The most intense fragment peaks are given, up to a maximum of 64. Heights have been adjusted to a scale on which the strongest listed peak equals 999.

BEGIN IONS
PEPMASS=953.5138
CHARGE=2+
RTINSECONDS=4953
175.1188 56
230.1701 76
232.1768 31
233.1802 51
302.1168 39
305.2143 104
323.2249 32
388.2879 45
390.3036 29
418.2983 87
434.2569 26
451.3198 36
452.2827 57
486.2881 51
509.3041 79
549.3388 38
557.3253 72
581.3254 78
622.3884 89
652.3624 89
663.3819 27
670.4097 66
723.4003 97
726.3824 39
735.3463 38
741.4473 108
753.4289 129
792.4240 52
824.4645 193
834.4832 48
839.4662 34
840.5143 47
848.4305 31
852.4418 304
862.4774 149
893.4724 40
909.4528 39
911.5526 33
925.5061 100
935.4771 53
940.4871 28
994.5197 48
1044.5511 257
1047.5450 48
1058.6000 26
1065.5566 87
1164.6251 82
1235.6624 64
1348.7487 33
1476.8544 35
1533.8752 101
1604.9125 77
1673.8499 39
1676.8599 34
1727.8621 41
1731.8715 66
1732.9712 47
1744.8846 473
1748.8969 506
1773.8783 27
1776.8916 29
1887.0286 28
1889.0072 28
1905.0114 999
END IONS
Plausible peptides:
1. [Acetyl]-MQAGK[TMTpro]PVLYSYFR: 90%
Chemical formula: C83[13C]7H137N19[15N]2O22S
Calculated monoisotopic mass: 1905.0143 Da
Explained intensity: 17%
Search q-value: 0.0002
From protein: Maleylacetoacetate isomerase (Gstz1, P57113)
Residues: 1-13
Organism: Rattus norvegicus
Observed mass: 1905.013 Da
Assigned peaks:
175.1188: y1 +R
735.3463: y5
848.4305: y6 +L
1044.5511: y8 +PV
1476.8544: y9 +K[TMTpro]
1533.8752: y10 +G
1604.9125: y11 +A
1732.9712: y12 +Q
302.1168: b2 +[Acetyl]-MQ
862.4774: b5 +AGK[TMTpro]
1058.6000: b7 +PV
834.4832: a5
305.2143: cleaved tag

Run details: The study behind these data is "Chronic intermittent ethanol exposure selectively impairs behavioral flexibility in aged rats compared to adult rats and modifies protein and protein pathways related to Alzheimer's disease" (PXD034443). The sample originates from Rattus norvegicus. Sample details: material: hippocampus; time: aged (70 weeks old at start); tmt mix: ethanol gavage and water gavage rats; fraction: 14. Proteolysis was carried out with trypsin. Run on Q Exactive HF.